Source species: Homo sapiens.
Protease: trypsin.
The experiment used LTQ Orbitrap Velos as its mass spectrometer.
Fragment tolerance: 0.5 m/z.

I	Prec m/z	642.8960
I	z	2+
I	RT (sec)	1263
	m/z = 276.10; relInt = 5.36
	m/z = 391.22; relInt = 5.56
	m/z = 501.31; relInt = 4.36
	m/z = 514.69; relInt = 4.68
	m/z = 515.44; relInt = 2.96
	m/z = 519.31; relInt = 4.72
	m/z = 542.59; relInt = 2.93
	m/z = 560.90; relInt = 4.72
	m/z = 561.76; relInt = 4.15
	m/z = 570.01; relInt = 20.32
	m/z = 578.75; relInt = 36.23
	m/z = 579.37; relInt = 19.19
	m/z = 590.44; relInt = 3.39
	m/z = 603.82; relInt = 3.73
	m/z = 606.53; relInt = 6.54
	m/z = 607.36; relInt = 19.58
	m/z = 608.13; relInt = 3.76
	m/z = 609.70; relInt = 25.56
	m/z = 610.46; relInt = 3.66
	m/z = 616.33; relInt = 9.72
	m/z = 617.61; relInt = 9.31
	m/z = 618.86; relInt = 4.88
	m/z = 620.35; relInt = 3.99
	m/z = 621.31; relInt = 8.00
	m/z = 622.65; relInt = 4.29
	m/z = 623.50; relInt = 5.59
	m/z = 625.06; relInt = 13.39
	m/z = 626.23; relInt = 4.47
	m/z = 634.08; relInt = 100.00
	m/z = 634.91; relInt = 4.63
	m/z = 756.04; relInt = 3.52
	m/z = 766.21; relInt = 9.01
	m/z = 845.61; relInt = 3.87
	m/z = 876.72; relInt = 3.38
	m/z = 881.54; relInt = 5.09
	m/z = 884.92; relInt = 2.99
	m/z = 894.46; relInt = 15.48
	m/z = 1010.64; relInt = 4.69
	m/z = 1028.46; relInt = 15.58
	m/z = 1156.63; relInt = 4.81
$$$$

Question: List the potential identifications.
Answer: KKFSFKKPFK (near certain)

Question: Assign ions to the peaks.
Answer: 634.08 is prec-18^2+, 578.75 is y9^2+, 570.01 is b9^2+ or y9-18^2+, 1028.46 is y8, 894.46 is b7, 621.31 is b5-17, 391.22 is y3, 276.10 is y2-18, 881.54 is y7, 1156.63 is y9, 519.31 is y4, 1010.64 is y8-18, 514.69 is y8^2+, 501.31 is y4-18, 620.35 is b5-18

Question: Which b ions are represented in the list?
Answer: b7.

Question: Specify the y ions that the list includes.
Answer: y3, y4, y7, y8 and y9.

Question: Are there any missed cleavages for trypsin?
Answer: Yes, 3; the enzyme did not cut after K1, K2 and K6.